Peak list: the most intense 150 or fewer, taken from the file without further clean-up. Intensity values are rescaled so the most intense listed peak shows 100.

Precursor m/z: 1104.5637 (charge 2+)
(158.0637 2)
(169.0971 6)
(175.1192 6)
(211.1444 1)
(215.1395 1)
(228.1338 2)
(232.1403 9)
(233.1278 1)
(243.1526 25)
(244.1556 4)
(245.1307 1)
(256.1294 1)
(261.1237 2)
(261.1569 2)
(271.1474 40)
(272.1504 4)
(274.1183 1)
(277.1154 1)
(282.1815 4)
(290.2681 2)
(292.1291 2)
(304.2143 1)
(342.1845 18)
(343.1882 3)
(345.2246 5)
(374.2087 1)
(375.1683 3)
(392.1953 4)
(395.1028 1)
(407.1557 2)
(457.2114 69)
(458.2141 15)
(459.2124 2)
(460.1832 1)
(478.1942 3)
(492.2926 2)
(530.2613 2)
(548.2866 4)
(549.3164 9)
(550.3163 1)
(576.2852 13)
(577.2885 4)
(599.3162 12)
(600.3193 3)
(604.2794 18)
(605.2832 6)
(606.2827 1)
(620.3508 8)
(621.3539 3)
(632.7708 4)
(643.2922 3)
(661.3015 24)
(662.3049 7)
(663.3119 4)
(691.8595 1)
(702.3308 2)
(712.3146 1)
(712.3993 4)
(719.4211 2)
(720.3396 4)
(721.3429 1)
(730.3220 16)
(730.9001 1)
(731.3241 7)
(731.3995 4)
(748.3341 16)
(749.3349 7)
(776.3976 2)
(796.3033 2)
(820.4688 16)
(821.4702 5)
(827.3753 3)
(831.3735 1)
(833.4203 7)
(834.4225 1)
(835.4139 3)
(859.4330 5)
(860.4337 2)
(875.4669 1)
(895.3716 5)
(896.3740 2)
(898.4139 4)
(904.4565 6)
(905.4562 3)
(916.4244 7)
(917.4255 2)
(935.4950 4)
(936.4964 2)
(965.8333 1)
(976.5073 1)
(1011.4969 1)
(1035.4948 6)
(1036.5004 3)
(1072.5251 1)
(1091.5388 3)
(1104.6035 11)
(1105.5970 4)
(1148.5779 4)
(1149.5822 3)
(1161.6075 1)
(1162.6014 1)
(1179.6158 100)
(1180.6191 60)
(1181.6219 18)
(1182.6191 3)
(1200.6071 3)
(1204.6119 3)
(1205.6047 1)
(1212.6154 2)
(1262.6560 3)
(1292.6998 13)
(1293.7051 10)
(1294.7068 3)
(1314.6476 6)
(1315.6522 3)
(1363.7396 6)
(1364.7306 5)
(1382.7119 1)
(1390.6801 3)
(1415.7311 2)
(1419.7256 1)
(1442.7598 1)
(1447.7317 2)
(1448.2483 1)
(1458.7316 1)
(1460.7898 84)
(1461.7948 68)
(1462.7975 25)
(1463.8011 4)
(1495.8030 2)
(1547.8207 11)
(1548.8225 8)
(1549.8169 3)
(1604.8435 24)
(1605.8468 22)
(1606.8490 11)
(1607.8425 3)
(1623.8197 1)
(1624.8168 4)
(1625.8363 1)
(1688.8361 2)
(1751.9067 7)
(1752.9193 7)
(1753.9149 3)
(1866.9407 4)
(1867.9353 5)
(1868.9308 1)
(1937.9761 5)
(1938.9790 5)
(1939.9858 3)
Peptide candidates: {"[+26.0157]-MLADFGSPALPFDTVAGFIGR": "85%"}
Modified residues: an acetaldehyde adduct on the N-terminus | Share of listed intensity explained: 83% | Residues whose order the peaks leave open: P11-F12
Ion assignments: 158.06 (b1); 169.10 (int. PA); 175.12 (y1); 211.14 (int. LP); 228.13 (int. VAG); 232.14 (y2); 243.15 (a2); 244.16 (a2 isotope); 245.13 (int. PF); 256.13 (int. SPA); 271.15 (b2); 272.15 (b2 isotope); 274.12 (int. FGS-H2O); 282.18 (int. PAL); 292.13 (int. FGS); 342.18 (b3); 343.19 (b3 isotope); 345.22 (y3); 407.16 (int. DFGS); 457.21 (b4); 458.21 (b4 isotope); 492.29 (y4); 549.32 (y5); 550.32 (y5 isotope); 576.29 (a5); 577.29 (a5 isotope); 604.28 (b5); 605.28 (b5 isotope); 606.28 (b5 2nd isotope); 620.35 (y6); 621.35 (y6 isotope); 643.29 (b6-H2O); 661.30 (b6); 662.30 (b6 isotope); 663.31 (b6 2nd isotope); 719.42 (y7); 720.34 (a7); 721.34 (a7 isotope); 730.32 (b7-H2O); 730.90 (y14²⁺); 731.32 (b7-H2O isotope); 748.33 (b7); 749.33 (b7 isotope); 820.47 (y8); 821.47 (y8 isotope); 827.38 (b8-H2O); 898.41 (b9-H2O); 916.42 (b9); 917.43 (b9 isotope); 935.50 (y9); 936.50 (y9 isotope); 1011.50 (b10-H2O); 1161.61 (y11-H2O); 1162.60 (y11-H2O isotope); 1179.62 (y11); 1180.62 (y11 isotope); 1181.62 (y11 2nd isotope); 1182.62 (y11 3rd isotope); 1292.70 (y12); 1293.71 (y12 isotope); 1294.71 (y12 2nd isotope); 1363.74 (y13); 1460.79 (y14); 1461.79 (y14 isotope); 1462.80 (y14 2nd isotope); 1463.80 (y14 3rd isotope); 1547.82 (y15); 1548.82 (y15 isotope); 1549.82 (y15 2nd isotope); 1604.84 (y16); 1605.85 (y16 isotope); 1606.85 (y16 2nd isotope); 1607.84 (y16 3rd isotope); 1751.91 (y17); 1752.92 (y17 isotope); 1753.91 (y17 2nd isotope); 1866.94 (y18); 1867.94 (y18 isotope); 1868.93 (y18 2nd isotope); 1937.98 (y19); 1938.98 (y19 isotope); 1939.99 (y19 2nd isotope)

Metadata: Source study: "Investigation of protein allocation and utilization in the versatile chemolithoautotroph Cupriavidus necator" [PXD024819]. The sample originates from Cupriavidus necator H16. Experimental condition: strain: H16 (DSM 428); genome: GCA_000009285.2; material: whole cells; setting: chemostat steady state; medium: minimal medium, ammonium limitation (fructose carbon source); dilution rate: 0.25 per hour. Enzyme: trypsin. Acquired on Q Exactive HF with HCD.